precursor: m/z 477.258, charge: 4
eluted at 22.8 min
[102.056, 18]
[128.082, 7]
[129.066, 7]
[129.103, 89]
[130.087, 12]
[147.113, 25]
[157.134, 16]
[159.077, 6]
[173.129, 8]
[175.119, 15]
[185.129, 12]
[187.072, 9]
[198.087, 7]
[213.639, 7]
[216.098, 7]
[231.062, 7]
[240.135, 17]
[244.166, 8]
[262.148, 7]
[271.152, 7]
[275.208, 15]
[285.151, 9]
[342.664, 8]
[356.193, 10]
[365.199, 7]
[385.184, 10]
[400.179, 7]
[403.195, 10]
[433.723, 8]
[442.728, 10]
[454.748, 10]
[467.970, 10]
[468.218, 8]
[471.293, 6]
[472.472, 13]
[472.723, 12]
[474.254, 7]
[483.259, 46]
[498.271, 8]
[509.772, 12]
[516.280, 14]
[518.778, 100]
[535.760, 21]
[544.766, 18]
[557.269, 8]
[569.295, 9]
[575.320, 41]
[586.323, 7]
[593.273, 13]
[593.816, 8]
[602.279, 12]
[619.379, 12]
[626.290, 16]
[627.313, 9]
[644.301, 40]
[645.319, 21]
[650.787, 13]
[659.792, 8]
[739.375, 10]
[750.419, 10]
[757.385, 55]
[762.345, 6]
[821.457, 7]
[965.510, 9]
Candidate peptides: {"KQGAGDSLIAGSAMSKEKK": "confident"}
Mods: none
Monoisotopic mass: 1904.9990 Da
Backbone bonds with an ion: 11 of 18
Observed mass: 1905.003 Da
Order not shown by the fragments: K1-D6, S15-E17
Peaks accounted for:
[102.056, 18] "immonium E"
[128.082, 7] "none"
[129.066, 7] "internal-GA"
[129.103, 89] "y1-H2O"
[130.087, 12] "y1-NH3"
[147.113, 25] "y1"
[157.134, 16] "internal-IA-CO"
[159.077, 6] "internal-SA"
[173.129, 8] "none"
[175.119, 15] "none"
[185.129, 12] "internal-IA"
[187.072, 9] "none"
[198.087, 7] "internal-AGS-H2O"
[213.639, 7] "none"
[216.098, 7] "internal-AGS"
[231.062, 7] "none"
[240.135, 17] "b2-NH3"
[244.166, 8] "none"
[262.148, 7] "none"
[271.152, 7] "none"
[275.208, 15] "y2"
[285.151, 9] "none"
[342.664, 8] "none"
[356.193, 10] "none"
[365.199, 7] "none"
[385.184, 10] "none"
[400.179, 7] "none"
[403.195, 10] "none"
[433.723, 8] "none"
[442.728, 10] "none"
[454.748, 10] "y8²⁺"
[467.970, 10] "none"
[468.218, 8] "none"
[471.293, 6] "none"
[472.472, 13] "none"
[472.723, 12] "none"
[474.254, 7] "y9-H2O²⁺"
[483.259, 46] "y9²⁺"
[498.271, 8] "none"
[509.772, 12] "y10-H2O²⁺"
[516.280, 14] "none"
[518.778, 100] "y10²⁺"
[535.760, 21] "none"
[544.766, 18] "none"
[557.269, 8] "b6"
[569.295, 9] "none"
[575.320, 41] "y11²⁺"
[586.323, 7] "none"
[593.273, 13] "none"
[593.816, 8] "none"
[602.279, 12] "none"
[619.379, 12] "y5"
[626.290, 16] "b7-H2O"
[627.313, 9] "none"
[644.301, 40] "b7"
[645.319, 21] "none"
[650.787, 13] "none"
[659.792, 8] "none"
[739.375, 10] "b8-H2O"
[750.419, 10] "y6"
[757.385, 55] "b8"
[762.345, 6] "none"
[821.457, 7] "y7"
[965.510, 9] "y9"

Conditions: The origin of the sample is Homo sapiens. Sample conditions: strain: K562; material: cytoplasmic fraction; extract: total protein; method: nanoLC-MS/MS Q Exactive Plus, data-dependent. Cleaved with trypsin. The fragmentation method was HCD.